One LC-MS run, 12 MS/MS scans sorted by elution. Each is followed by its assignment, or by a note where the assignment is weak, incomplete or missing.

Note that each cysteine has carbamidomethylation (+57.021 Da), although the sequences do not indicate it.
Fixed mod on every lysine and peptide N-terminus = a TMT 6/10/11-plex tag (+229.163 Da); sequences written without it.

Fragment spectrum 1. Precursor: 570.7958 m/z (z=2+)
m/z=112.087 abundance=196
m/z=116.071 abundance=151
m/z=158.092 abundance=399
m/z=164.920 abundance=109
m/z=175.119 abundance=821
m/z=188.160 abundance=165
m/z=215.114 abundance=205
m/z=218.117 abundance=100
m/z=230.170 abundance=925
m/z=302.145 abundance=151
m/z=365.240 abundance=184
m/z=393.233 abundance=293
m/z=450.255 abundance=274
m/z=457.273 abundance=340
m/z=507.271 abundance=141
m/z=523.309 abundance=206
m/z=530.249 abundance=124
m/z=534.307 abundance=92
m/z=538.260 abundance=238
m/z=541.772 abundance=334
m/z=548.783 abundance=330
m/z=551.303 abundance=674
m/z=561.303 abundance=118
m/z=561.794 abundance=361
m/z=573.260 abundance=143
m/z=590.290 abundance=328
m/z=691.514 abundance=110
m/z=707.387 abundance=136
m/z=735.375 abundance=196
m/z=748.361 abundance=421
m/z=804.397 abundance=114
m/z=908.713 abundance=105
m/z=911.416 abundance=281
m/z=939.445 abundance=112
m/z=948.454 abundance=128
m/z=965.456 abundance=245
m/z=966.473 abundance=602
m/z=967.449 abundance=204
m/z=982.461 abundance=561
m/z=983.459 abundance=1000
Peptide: YGTPSSSGR
Probability: 65%
Peak identities: [(230.170, "whole tag"), (175.119, "y1+"), (551.303, "b3+"), (966.473, "b8+"), (748.361, "y8+"), (158.092, "y1-NH3+"), (561.794, "parent-H2O++"), (590.290, "y6+"), (393.233, "b1+"), (450.255, "b2+"), (523.309, "a3+"), (215.114, "y2-NH3+"), (112.087, "imm(R-NH3)"), (365.240, "a1+"), (302.145, "y3-NH3+"), (573.260, "y6-NH3+"), (948.454, "b8-H2O+")]

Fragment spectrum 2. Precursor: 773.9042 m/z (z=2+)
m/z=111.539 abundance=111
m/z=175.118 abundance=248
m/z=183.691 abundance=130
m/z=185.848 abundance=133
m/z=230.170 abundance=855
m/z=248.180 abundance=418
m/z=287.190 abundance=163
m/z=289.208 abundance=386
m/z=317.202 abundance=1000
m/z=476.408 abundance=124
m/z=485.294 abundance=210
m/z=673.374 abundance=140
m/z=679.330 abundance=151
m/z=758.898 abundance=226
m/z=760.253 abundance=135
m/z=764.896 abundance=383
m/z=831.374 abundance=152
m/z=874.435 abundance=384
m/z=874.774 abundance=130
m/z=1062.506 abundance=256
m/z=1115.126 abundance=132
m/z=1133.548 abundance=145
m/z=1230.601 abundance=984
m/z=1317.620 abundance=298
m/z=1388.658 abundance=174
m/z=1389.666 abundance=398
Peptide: SPATSPVSSNSQR
Probability: 90%
Bond coverage: 5 of 12
Taxon: Gallus gallus
Peak identities: [(317.202, "b1+"), (1230.601, "y12+"), (230.170, "whole tag"), (289.208, "a1+"), (874.435, "y8+"), (764.896, "parent-H2O++"), (1062.506, "y10+"), (175.118, "y1+"), (485.294, "b3+"), (1133.548, "y11+"), (673.374, "b5+")]

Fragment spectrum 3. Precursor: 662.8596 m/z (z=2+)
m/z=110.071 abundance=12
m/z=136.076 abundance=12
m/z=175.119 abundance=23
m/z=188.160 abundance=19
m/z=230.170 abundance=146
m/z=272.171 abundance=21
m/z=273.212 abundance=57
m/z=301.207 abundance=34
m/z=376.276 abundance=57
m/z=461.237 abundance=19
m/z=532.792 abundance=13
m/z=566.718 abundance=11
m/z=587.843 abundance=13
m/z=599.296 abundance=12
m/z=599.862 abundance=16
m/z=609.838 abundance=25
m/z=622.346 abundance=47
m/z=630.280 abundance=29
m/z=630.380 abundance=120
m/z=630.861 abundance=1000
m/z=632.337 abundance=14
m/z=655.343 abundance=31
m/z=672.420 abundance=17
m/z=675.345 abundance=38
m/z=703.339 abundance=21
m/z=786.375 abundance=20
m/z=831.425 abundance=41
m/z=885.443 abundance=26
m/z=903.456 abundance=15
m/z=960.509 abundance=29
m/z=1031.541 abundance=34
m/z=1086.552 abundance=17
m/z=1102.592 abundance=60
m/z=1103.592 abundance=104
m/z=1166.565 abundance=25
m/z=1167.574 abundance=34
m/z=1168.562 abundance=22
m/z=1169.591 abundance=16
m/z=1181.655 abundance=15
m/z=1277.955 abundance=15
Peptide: ACQNM(+15.99)VK
Probability: 55%
Peak identities: [(630.861, "parent-CH4SO++"), (230.170, "whole tag"), (273.212, "a1+"), (376.276, "y1+"), (675.345, "a4+"), (301.207, "b1+"), (960.509, "y6-CH4SO+"), (885.443, "b6-CH4SO+"), (703.339, "b4+"), (786.375, "b5-CH4SO+"), (461.237, "b2+"), (672.420, "y4-CH4SO+")]

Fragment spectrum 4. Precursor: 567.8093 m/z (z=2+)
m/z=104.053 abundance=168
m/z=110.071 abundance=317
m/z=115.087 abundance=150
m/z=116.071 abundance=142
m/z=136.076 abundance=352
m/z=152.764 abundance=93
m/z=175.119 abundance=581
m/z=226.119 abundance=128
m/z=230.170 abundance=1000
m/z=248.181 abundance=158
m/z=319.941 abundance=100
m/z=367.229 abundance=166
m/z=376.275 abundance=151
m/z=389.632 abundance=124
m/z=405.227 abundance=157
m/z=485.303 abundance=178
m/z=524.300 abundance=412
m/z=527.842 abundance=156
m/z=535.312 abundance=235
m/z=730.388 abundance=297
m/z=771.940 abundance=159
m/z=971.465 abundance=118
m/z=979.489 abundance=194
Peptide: unassigned

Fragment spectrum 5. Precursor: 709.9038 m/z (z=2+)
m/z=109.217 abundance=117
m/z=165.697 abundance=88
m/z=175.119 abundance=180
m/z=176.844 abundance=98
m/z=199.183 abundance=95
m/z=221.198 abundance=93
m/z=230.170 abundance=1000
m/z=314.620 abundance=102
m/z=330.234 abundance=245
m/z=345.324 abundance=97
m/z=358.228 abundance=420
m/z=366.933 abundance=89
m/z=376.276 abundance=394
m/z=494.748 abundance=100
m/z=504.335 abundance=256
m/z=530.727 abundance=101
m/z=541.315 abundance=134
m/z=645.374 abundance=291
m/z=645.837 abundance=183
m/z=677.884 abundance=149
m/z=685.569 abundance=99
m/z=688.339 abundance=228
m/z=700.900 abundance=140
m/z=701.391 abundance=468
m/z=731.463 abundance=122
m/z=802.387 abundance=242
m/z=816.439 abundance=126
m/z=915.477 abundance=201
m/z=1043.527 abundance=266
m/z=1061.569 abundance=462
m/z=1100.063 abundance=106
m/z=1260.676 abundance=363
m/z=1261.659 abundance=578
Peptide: QSNENLQK
Probability: 70%
Peak identities: [(230.170, "whole tag"), (701.391, "parent-NH3++"), (1061.569, "y7+"), (358.228, "b1+"), (376.276, "y1+"), (1043.527, "b7+"), (504.335, "y2+"), (330.234, "a1+"), (802.387, "b5+"), (688.339, "b4+"), (915.477, "b6+"), (700.900, "parent-H2O++"), (731.463, "y4+")]

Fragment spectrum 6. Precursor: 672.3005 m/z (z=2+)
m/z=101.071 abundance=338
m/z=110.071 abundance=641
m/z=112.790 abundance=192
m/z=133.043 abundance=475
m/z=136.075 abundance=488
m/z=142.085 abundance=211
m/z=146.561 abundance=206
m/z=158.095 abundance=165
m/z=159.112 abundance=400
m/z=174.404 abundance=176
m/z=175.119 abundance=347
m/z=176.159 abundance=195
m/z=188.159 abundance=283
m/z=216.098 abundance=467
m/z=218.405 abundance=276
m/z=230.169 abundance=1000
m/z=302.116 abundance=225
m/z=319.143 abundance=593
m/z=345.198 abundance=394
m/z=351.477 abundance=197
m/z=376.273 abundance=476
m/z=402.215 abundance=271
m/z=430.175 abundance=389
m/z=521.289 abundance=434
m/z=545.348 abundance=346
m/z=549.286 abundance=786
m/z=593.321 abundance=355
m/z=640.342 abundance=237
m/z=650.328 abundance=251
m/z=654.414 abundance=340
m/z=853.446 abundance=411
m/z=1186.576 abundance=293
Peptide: unassigned

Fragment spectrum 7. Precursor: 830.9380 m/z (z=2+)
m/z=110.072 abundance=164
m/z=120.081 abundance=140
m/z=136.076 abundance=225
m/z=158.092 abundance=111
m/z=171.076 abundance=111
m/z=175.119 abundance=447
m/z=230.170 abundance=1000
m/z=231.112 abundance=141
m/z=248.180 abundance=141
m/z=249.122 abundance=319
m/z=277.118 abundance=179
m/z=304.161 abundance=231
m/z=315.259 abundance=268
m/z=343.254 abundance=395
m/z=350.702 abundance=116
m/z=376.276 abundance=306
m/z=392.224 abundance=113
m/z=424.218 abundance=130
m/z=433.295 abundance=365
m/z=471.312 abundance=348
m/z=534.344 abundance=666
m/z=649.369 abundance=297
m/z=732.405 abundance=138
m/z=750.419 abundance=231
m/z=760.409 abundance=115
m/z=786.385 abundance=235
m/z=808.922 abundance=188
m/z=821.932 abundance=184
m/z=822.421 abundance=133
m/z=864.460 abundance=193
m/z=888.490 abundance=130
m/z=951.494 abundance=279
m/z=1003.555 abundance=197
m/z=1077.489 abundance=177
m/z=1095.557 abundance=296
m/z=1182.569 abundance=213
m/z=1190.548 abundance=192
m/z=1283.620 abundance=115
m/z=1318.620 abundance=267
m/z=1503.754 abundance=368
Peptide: LQLGSSSTPQEER
Probability: 90%
Bond coverage: 6 of 12
Peak identities: [(230.170, "whole tag"), (175.119, "y1+"), (343.254, "b1+"), (471.312, "b2+"), (315.259, "a1+"), (1318.620, "y12+"), (304.161, "y2+"), (1003.555, "b8+"), (821.932, "parent-H2O++"), (1077.489, "y10+"), (822.421, "parent-NH3++"), (158.092, "y1-NH3+")]

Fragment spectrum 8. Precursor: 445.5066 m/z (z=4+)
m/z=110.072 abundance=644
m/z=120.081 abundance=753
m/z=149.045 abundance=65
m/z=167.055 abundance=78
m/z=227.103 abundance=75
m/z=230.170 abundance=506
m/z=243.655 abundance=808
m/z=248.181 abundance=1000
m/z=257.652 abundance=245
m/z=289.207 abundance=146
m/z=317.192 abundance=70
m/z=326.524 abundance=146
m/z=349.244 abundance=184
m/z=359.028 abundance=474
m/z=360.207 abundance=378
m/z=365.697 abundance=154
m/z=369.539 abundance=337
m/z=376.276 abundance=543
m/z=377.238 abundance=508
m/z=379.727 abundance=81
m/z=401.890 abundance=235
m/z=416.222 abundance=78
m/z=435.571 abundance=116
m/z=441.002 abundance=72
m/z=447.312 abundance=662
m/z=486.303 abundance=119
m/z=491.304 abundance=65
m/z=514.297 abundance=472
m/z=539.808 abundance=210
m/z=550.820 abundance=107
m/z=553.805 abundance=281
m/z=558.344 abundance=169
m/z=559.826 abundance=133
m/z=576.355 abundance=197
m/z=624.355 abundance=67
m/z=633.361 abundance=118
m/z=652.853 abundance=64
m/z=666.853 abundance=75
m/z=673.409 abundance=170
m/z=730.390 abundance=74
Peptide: SPAPSPAATPPEAK
Probability: 90%
Bond coverage: 4 of 13
Peak identities: [(447.312, "y2+"), (376.276, "y1+"), (230.170, "whole tag"), (576.355, "y3+"), (673.409, "y4+"), (558.344, "y3-H2O+"), (289.207, "a1+"), (441.002, "parent-H2O++++")]

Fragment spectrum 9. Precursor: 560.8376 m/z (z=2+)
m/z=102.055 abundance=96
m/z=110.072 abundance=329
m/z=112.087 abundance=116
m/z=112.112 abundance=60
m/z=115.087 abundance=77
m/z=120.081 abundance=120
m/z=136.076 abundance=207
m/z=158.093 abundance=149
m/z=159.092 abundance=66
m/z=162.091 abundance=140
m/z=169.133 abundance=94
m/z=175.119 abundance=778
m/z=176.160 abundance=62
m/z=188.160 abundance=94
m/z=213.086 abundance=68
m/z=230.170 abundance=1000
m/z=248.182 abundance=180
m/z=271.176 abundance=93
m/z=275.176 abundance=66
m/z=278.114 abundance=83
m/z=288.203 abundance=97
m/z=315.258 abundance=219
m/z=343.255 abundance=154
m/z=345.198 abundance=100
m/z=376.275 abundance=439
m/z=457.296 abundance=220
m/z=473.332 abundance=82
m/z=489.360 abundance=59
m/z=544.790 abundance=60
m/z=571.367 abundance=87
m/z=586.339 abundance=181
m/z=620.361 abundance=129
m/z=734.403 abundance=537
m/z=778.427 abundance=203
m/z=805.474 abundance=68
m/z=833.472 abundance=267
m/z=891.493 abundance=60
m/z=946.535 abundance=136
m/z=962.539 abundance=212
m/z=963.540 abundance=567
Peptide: INYNVLR
Probability: 90%
Bond coverage: 6 of 6
Taxon: Gallus gallus
Peak identities: [(230.170, "whole tag"), (175.119, "y1+"), (734.403, "b4+"), (833.472, "b5+"), (457.296, "b2+"), (315.258, "a1+"), (136.076, "imm(Y)"), (778.427, "y6+"), (343.255, "b1+"), (158.093, "y1-NH3+"), (620.361, "b3+"), (112.087, "imm(R-NH3)"), (288.203, "y2+"), (271.176, "y2-NH3+"), (805.474, "a5+")]

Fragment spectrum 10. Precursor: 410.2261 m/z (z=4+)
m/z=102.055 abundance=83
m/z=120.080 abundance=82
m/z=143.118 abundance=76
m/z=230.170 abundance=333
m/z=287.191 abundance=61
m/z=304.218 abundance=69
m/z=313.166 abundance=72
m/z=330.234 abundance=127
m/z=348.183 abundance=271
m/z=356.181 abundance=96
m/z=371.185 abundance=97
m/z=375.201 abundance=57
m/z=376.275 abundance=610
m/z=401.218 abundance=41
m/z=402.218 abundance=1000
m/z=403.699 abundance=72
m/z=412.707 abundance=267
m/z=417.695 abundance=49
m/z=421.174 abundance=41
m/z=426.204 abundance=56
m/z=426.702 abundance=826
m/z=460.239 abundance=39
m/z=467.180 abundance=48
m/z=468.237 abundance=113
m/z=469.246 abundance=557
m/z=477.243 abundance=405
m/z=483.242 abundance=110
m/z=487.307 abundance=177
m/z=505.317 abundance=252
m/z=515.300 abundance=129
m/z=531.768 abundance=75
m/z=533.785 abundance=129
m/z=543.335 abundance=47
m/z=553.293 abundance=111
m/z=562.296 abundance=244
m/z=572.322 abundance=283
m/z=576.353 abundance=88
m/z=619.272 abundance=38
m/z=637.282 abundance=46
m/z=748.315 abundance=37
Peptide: not identified

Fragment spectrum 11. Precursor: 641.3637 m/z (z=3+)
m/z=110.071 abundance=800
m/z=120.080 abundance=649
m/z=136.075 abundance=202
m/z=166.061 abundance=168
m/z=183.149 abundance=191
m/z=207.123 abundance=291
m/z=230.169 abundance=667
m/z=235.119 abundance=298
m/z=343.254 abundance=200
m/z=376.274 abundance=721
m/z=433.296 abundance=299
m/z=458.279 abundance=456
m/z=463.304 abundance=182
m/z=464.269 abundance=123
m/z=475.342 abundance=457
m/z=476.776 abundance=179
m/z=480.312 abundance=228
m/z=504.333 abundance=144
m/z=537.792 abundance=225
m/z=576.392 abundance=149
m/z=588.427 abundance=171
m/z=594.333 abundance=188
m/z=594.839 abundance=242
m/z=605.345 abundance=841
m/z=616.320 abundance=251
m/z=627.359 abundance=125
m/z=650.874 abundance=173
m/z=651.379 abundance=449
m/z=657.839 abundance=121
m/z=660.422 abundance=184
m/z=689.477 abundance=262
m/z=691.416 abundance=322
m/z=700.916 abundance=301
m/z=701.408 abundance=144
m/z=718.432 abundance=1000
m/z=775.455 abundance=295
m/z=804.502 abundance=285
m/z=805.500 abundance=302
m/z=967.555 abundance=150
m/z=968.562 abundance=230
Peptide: VALFDFTAHDISK
Probability: 80%
Peak identities: [(110.071, "imm(H)"), (376.274, "y1+"), (230.169, "whole tag"), (120.080, "imm(F)"), (691.416, "y4+"), (775.455, "b5+"), (660.422, "b4+"), (463.304, "y2+"), (576.392, "y3+")]

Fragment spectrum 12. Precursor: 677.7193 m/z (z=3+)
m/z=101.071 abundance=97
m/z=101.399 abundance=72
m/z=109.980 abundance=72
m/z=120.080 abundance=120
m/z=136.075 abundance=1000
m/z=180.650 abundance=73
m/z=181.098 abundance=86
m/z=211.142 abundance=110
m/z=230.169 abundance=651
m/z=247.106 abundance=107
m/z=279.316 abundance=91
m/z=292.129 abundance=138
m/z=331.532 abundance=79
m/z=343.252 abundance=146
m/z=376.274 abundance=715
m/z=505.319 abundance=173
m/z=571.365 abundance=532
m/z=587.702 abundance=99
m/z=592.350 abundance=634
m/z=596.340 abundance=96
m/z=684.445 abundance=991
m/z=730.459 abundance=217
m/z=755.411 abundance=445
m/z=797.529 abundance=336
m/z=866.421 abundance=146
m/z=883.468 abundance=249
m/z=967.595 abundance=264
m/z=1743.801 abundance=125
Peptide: LVELISTYQYSEK
Probability: 99%
Bond coverage: 9 of 12
Taxon: Gallus gallus
Peak identities: [(136.075, "imm(Y)"), (684.445, "b4+"), (376.274, "y1+"), (230.169, "whole tag"), (592.350, "y3+"), (571.365, "b3+"), (755.411, "y4+"), (797.529, "b5+"), (967.595, "b7-H2O+"), (883.468, "y5+"), (505.319, "y2+"), (343.252, "b1+"), (292.129, "int(YQ)"), (101.071, "imm(Q)")]

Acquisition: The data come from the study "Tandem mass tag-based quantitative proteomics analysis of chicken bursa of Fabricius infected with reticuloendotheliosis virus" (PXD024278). The sample under study is from Gallus gallus. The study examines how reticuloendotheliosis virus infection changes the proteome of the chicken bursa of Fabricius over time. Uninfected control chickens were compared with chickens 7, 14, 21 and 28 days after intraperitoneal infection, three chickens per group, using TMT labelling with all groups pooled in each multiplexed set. Conditions of this sample: strain: specific-pathogen-free chicken; material: bursa of Fabricius; fraction: 8. Digestion was done with trypsin. Fragmentation by HCD; spectra measured on Q Exactive Plus.